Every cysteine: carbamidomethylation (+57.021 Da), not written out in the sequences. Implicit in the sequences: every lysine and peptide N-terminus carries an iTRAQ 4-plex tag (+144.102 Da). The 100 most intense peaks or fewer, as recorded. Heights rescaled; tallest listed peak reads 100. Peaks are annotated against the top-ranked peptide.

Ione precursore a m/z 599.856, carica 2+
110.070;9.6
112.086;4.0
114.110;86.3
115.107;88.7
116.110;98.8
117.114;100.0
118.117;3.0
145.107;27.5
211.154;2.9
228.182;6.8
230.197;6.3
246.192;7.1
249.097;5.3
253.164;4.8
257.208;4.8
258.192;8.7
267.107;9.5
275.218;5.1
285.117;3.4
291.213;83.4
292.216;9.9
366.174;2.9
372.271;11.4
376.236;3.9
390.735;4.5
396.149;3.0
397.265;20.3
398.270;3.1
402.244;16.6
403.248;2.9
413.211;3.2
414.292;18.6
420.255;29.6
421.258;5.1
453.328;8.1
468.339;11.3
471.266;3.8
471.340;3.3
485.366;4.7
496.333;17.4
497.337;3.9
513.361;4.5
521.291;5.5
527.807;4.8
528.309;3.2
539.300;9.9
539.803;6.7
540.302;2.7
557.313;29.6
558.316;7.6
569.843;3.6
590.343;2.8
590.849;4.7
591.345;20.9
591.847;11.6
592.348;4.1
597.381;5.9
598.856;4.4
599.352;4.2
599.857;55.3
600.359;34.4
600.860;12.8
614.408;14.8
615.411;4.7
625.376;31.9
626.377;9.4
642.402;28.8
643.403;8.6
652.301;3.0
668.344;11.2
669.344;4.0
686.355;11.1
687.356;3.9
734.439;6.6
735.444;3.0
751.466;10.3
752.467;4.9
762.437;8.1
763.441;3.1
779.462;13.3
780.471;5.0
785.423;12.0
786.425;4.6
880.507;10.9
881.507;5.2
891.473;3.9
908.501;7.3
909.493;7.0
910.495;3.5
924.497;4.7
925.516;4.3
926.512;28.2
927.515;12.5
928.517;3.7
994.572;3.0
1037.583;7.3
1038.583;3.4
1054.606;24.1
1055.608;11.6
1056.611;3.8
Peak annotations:
291.21	y1
420.26	y2
557.31	y3
686.36	y4
785.42	y5
471.27	y6++
258.19	b1
414.29	b2
513.36	b3
642.40	b4
779.46	b5
908.50	b6
402.24	y2-H2O
539.30	y3-H2O
668.34	y4-H2O
924.50	y6-NH3
397.27	b2-NH3
496.33	b3-NH3
625.38	b4-NH3
762.44	b5-NH3
891.47	b6-NH3
230.20	a1
485.37	a3
614.41	a4
751.47	a5
880.51	a6
590.85	precursor-H2O++
591.35	precursor-NH3++
599.86	precursor++
249.10	EH-H2O internal
267.11	EH internal
366.17	VEH internal
396.15	EHE internal
110.07	Imm-H
112.09	Imm-R-NH3
145.11	tag ion
114.11	reporter
115.11	reporter
116.11	reporter
117.11	reporter
118.12	reporter isotope
292.22	y1 isotope
398.27	b2-NH3 isotope
403.25	y2-H2O isotope
421.26	y2 isotope
497.34	b3-NH3 isotope
540.30	y3-H2O isotope
558.32	y3 isotope
591.85	precursor-NH3++ isotope
592.35	precursor-NH3++ 2nd isotope
600.36	precursor++ isotope
600.86	precursor++ 2nd isotope
615.41	a4 isotope
626.38	b4-NH3 isotope
643.40	b4 isotope
669.34	y4-H2O isotope
687.36	y4 isotope
752.47	a5 isotope
763.44	b5-NH3 isotope
780.47	b5 isotope
786.43	y5 isotope
881.51	a6 isotope
909.49	b6 isotope
910.50	b6 2nd isotope
925.52	y6-NH3 isotope
Matches:
- LRVEHEK - 99%
Mods: only the fixed ones
Bonds covered: 6 of 6
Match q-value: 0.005
Source protein: Kinesin-1 heavy chain (KIF5B, P33176)
Residues: 747-753

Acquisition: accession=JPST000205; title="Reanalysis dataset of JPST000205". Sample: Homo sapiens. Experimental condition: strain: HCT116; material: cells; health: colorectal cancer; itraq mix: metastatic clone (116, 117) vs non-metastatic parent clone (114, 115). Proteins were proteolysed with trypsin. Instrument = LTQ Orbitrap Velos.